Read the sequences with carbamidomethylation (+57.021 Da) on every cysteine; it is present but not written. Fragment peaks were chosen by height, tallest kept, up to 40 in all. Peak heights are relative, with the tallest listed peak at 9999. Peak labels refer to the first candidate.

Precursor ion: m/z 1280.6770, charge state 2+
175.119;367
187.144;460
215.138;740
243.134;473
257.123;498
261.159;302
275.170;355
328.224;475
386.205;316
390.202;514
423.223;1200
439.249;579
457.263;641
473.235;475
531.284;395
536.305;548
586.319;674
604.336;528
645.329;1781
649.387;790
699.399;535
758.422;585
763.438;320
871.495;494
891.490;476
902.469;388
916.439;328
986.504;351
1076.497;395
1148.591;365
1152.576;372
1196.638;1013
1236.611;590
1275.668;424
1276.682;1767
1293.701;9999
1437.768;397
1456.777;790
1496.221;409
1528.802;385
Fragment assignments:
ion	m/z
y11	1293.701
y5	645.329
y11-NH3	1276.682
int PPLD	423.223
int PPLDII	649.387
y12	1456.777
b2	215.138
b5-H2O	586.319
b4	457.263
y6	758.422
b4-H2O	439.249
int PPLDI	536.305
b6-H2O	699.399
b5	604.336
int IEF	390.202
int QQ	257.123
y7	871.495
b3	328.224
int IE	243.134
a2	187.144
y4	531.284
y2	275.170
y3-NH3	386.205
int FL	261.159
Plausible peptides:
- TIIEFLGQMAYPPLDIINQQQK	almost certain, 99%
Modifications: none
Elemental formula: C117H186N28O34S
Calculated monoisotopic mass: 2559.3407 Da
Explained intensity: 78%
Backbone bonds with an ion: 11 of 21
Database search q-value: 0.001
Source protein: Cytosol aminopeptidase (g.25466, A0A1B6F785)
Position in protein: 530-551
Precursor neutral mass: 2559.339 Da

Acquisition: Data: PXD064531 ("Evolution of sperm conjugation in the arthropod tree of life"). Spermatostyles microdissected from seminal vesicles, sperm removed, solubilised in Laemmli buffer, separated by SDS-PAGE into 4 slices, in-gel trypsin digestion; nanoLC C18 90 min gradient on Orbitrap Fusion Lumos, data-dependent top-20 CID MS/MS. The sample: organism: Cuerna striata; material: spermatostyles (pooled from several males); extract: SDS-PAGE gel slice, in-gel tryptic digest; fraction: gel slice 2. The proteins were cleaved with trypsin. Instrument = Orbitrap Fusion Lumos.